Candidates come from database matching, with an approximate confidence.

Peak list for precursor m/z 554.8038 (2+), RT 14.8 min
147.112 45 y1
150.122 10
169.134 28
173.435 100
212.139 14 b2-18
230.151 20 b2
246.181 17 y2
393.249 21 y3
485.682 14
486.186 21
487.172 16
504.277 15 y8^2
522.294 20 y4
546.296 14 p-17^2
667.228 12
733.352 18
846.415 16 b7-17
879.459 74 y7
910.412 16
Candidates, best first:
1. TKDNKEFVK - secure
Modified residues: none | Theoretical neutral mass: 1107.5924 Da | Precursor mass error: +0.6 ppm | Bonds covered: 6 of 8 | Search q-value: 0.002 | From protein: Transcription termination factor Rho (rho, Q180Y6) | Taxon: Clostridioides difficile | Observed mass: 1107.593 Da

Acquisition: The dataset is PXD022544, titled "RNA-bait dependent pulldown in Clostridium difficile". The sample was taken from Clostridioides difficile 630. Recorded for this sample: strain: 630; material: cell lysate; extract: RNA-bait pull-down eluate (streptavidin beads). The protease used was trypsin. Acquisition: HCD on Orbitrap Fusion.